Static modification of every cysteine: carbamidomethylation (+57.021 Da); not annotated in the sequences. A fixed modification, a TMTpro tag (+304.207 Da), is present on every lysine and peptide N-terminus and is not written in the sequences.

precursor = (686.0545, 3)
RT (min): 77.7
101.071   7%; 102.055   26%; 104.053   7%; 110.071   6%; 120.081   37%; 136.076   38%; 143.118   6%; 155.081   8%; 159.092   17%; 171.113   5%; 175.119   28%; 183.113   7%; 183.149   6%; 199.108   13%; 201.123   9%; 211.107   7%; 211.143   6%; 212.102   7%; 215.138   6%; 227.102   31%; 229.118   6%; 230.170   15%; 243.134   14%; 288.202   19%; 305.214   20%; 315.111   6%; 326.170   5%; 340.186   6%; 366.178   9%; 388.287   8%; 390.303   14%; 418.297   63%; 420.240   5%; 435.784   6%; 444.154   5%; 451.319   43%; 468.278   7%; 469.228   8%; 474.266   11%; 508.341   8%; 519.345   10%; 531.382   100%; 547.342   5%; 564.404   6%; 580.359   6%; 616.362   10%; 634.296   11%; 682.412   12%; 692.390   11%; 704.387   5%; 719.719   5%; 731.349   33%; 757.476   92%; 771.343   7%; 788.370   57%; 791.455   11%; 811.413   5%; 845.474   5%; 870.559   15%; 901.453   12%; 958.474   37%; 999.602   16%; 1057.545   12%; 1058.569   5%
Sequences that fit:
1) IIPEIEVGLGPCGELR (0.99)
Formula: C85[13C]7H155N21[15N]2O27S
Calculated monoisotopic mass: 2055.1359 Da
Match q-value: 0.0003
Marked peaks: 531.38 is b2+ | 757.48 is b4+ | 418.30 is b1+ | 788.37 is y7+ | 958.47 is y9+ | 731.35 is y6+ | 227.10 is int. PE | 175.12 is y1+ | 102.06 is immonium E | 305.21 is whole tag | 288.20 is y2+ | 999.60 is b6+ | 870.56 is b5+ | 390.30 is a1+ | 243.13 is int. EI | 199.11 is int. PE-CO | 901.45 is y8+ | 1057.55 is y10+ | 634.30 is y5+ | 474.27 is y4+ | 366.18 is y6++ | 201.12 is int. EV-CO | 469.23 is int. PEIE | 155.08 is int. GP | 211.11 is int. EV-H2O | 771.34 is y7-NH3+ | 183.15 is int. IP-CO | 229.12 is int. EV | 143.12 is int. GL-CO | 340.19 is int. IPE | 211.14 is int. IP | 215.14 is int. EI-CO | 315.11 is int. GPC | 171.11 is int. GL | 811.41 is y15-NH3++ | 444.15 is int. PCGE

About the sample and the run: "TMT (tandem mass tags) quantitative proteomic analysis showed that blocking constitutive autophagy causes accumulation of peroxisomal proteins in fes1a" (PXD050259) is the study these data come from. The sample comes from Arabidopsis thaliana. Sample conditions: material: seedlings; medium: MS solid medium. Enzyme: trypsin. Fragmentation by HCD; spectra measured on Q Exactive HF.